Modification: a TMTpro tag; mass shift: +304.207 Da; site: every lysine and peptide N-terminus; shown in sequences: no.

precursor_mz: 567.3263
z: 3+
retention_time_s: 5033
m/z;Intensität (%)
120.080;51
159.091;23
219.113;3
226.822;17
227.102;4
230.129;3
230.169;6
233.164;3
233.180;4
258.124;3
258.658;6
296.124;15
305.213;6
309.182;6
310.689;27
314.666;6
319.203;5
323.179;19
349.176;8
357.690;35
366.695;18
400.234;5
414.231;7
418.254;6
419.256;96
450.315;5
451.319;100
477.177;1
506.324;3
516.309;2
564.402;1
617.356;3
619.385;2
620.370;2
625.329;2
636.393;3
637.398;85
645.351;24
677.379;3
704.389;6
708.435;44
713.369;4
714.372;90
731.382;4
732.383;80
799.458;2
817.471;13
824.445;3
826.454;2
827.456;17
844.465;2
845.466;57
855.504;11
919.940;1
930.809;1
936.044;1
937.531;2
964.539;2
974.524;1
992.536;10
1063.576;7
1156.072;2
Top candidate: NPESLFAWK
P(correct): 99%
Monoisotopic mass: 1698.9590 Da
Intensity explained: 79%
Protein: Vitamin B12-dependent ribonucleotide reductase (nrdJ, Q6MNP6)
Protein positions: 18-26
Species: Bdellovibrio bacteriovorus
Measured neutral mass: 1698.957 Da
Fragment matches: y1 (451.319), y2 (637.398), y2++ (319.203), y3 (708.435), y4 (855.504), b1 (419.256), b2 (516.309), b3 (645.351), b4 (732.383), b5 (845.466), b6 (992.536), b7 (1063.576), y2-H2O (619.385), y2-NH3 (620.370), y2-NH3++ (310.689), b4-H2O (714.372), b5-H2O (827.456), b6-H2O (974.524), a3 (617.356), a4 (704.389), a5 (817.471), a6 (964.539), FA internal (219.113), PE internal (227.102), AW-CO internal (230.129), AW internal (258.124), immonium F (120.080), immonium W (159.091), cleaved tag (305.213)

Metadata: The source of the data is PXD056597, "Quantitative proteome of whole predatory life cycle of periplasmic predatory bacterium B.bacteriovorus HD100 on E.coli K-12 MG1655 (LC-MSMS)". The sample originates from Bdellovibrio bacteriovorus HD100. Digestion enzyme: trypsin. The peptides were measured on Orbitrap Fusion Lumos.